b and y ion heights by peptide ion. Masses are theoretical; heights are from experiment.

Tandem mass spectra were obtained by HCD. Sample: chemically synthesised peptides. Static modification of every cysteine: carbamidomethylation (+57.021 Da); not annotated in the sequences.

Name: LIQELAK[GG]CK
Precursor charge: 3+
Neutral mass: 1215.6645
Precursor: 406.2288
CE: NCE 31
# mz,intensity,label
147.113,12,y1+
227.175,25,b2+
307.143,100,y2+
310.663,3,y4++
355.234,23,b3+
367.205,4,y5++
484.277,29,b4+
549.281,81,y3+
597.361,2,b5+
620.318,86,y4+
733.403,38,y5+
862.445,29,y6+
990.504,5,y7+

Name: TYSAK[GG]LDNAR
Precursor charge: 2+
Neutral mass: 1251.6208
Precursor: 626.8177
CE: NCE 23
# mz,intensity,label
175.119,3,y1+
246.156,5,y2+
265.118,33,b2+
352.150,11,b3+
360.199,13,y3+
415.728,5,y6++
423.187,4,b4+
451.246,12,y7++
475.226,18,y4+
494.762,100,y8++
576.294,13,y9++
588.310,34,y5+
665.325,16,b5+
778.409,10,b6+
830.448,24,y6+
893.436,8,b7+
901.485,21,y7+
988.517,71,y8+
1078.516,4,b9+

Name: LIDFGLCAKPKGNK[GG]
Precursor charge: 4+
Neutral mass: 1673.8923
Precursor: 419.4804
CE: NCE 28
# mz,intensity,label
227.175,21,b2+
261.156,6,y1+
342.202,6,b3+
375.199,2,y2+
377.210,4,y9+++
396.217,1,y10+++
428.754,1,y7++
432.220,3,y3+
445.240,3,y11+++
483.582,2,y12+++
508.769,22,y8++
509.773,3,b9++
546.292,3,b5+
565.311,100,y9++
593.822,86,y10++
657.368,21,y5+
667.356,23,y11++
724.869,24,y12++
785.463,4,y6+
856.500,6,y7+
1016.531,4,y8+
1018.539,1,b9+

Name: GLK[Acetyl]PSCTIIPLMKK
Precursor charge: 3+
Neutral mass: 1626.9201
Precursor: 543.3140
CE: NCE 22
# mz,intensity,label
147.113,2,y1+
171.113,5,b2+
275.208,2,y2+
308.696,7,y5++
341.218,21,b3+
365.238,3,y6++
393.694,2,b7++
450.236,2,b8++
506.778,2,b9++
616.385,23,y5+
644.362,100,y11++
729.415,36,y12++
786.381,5,b7+
842.553,1,y7+
899.466,9,b8+

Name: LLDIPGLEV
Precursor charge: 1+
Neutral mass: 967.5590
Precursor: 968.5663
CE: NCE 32
# mz,intensity,label
227.175,8,b2+
247.129,3,y2+
342.202,50,b3+
360.213,3,y3+
417.234,1,y4+
455.286,2,b4+
514.287,100,y5+
609.361,11,b6+
627.371,5,y6+
722.445,2,b7+
851.487,1,b8+

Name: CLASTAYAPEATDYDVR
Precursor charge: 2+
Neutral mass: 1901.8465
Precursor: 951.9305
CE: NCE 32
# mz,intensity,label
175.119,13,y1+
274.122,42,b2+
274.187,70,y2+
345.159,54,b3+
389.214,2,y3+
432.191,5,b4+
533.239,4,b5+
552.278,24,y4+
604.276,4,b6+
650.296,2,y11++
667.305,3,y5+
767.339,2,b7+
768.352,5,y6+
839.389,12,y7+
968.432,4,y8+
1065.485,100,y9+
1136.522,49,y10+
1299.585,47,y11+
1370.622,24,y12+
1471.670,14,y13+
1558.702,15,y14+
1629.739,11,y15+

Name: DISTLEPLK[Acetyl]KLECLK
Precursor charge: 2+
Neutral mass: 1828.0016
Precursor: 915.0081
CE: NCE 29
# mz,intensity,label
147.113,9,y1+
229.118,18,b2+
260.197,7,y2+
316.150,5,b3+
417.198,8,b4+
420.228,11,y3+
530.282,9,b5+
549.270,7,y4+
585.849,22,y9++
650.371,9,y10++
659.325,10,b6+
662.354,10,y5+
706.913,3,y11++
757.437,12,y12++
790.449,15,y6+
800.953,31,y13++
857.495,6,y14++
960.555,9,y7+
1170.692,100,y9+
1280.746,6,b11+
1299.734,30,y10+
1409.789,6,b12+
1412.818,11,y11+
1513.866,6,y12+
1600.898,3,y13+

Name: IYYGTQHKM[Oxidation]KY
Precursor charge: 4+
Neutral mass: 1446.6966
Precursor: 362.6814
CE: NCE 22
# mz,intensity,label
182.081,2,y1+
277.155,4,b2+
310.176,1,y2+
361.686,3,y5++
391.190,21,y9+++
425.716,3,y6++
445.545,35,y10+++
457.212,2,y3+
476.239,7,y7++
496.253,12,b8++
497.239,2,b4+
504.750,100,y8++
585.307,2,y4+
586.282,51,y9++
722.365,2,y5+

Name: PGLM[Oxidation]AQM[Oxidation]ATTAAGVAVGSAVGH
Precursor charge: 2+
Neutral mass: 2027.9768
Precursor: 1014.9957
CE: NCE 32
# mz,intensity,label
155.081,11,b2+
156.077,77,y1+
213.098,100,y2+
268.166,19,b3+
312.167,36,y3+
383.204,23,y4+
415.201,40,b4+
470.236,14,y5+
486.238,20,b5+
527.257,63,y6+
614.297,18,b6+
626.326,23,y7+
697.363,40,y8+
761.332,10,b7+
796.431,6,y9+
832.369,10,b8+
853.453,24,y10+
924.490,17,y11+
933.417,9,b9+
995.527,14,y12+
1034.464,7,b10+
1096.575,13,y13+
1105.502,7,b11+
1176.539,6,b12+
1197.622,15,y14+
1233.560,12,b13+
1268.659,22,y15+
1332.629,10,b14+
1403.666,7,b15+
1415.695,7,y16+

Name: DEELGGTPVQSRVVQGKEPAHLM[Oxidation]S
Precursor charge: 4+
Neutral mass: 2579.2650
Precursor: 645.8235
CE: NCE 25
# mz,intensity,label
245.077,42,b2+
253.085,3,y2+
366.169,2,y3+
374.119,48,b3+
487.203,8,b4+
544.225,2,b5+
627.000,39,y17+++
637.325,2,b18+++
660.683,8,y18+++
671.318,3,y6+
679.690,18,y19+++
693.355,9,b20+++
698.697,100,y20+++
736.392,40,y21+++
777.906,1,y14++
779.406,13,y22+++
800.361,1,y7+
841.936,2,y15++
939.996,13,y17++
1047.542,3,y20++

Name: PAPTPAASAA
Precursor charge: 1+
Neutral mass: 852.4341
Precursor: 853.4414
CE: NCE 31
# mz,intensity,label
169.097,25,b2+
266.150,5,b3+
319.161,6,y4+
367.198,33,b4+
487.251,100,y6+
535.287,6,b6+
588.299,11,y7+
606.325,12,b7+
685.352,50,y8+
756.389,14,y9+

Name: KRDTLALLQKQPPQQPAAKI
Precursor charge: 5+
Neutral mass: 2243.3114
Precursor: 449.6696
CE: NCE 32
# mz,intensity,label
132.102,5,y1+
200.619,2,b3++
250.166,39,y5++
260.197,31,y2+
285.203,1,b2+
307.685,8,b5++
331.234,24,y3+
343.203,23,b6++
389.912,2,b10+++
399.745,70,b7++
402.271,19,y4+
432.598,19,b11+++
456.287,30,b8++
464.949,38,b12+++
475.277,2,y9++
497.300,9,b13+++
499.324,100,y5+
520.317,22,b9++
539.306,1,y10++
539.986,2,b14+++
584.364,37,b10++
614.362,9,b5+
627.382,2,y6+
648.393,33,b11++
667.383,1,y12++
685.399,27,b6+
696.920,14,b12++
745.446,2,b13++
798.483,30,b7+
809.475,2,b14++
911.567,7,b8+
1039.626,6,b9+